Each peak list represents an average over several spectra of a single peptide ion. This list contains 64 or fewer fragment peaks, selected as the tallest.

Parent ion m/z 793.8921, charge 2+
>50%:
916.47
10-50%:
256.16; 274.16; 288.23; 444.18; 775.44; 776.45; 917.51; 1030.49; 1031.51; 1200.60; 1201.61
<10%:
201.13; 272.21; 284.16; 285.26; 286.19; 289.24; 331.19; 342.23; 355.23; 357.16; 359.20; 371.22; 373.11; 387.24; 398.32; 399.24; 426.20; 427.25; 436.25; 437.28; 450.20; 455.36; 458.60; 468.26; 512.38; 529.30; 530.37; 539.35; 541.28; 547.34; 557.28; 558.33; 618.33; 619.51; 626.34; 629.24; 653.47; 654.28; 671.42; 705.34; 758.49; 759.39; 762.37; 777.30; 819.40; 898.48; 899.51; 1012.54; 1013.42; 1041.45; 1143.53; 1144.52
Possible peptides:
1) ASDLGLNPNSAGSDIR	0.99
Formula: C64H107N21O26; Monoisotopic mass: 1585.7696 Da; Matched intensity: 70%; Protein: Ribosome-recycling factor (frr, P0A805)
Fragment matches:
  256.16 b_3-H2O
  274.16 b_3
  288.23 y_2
  359.20 a_4
  387.24 b_4
  426.20 b_5-H2O
  444.18 b_5
  539.35 b_6-H2O
  547.34 y_5
  557.28 b_6
  618.33 y_6
  653.47 b_7-H2O
  654.28 b_7-NH3
  671.42 b_7
  705.34 y_7
  758.49 y_15++
  819.40 y_8
  898.48 y_9-H2O
  899.51 y_9-NH3
  916.47 y_9
  917.51 y_9 M+1
  1013.42 y_10-NH3
  1030.49 y_10
  1031.51 y_10 M+1
  1143.53 y_11
  1144.52 y_11 M+1
  1200.60 y_12
  1201.61 y_12 M+1

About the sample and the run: Sample: Escherichia coli. The fragmentation method was HCD. The fragment scans are low resolution (about ±0.5 m/z).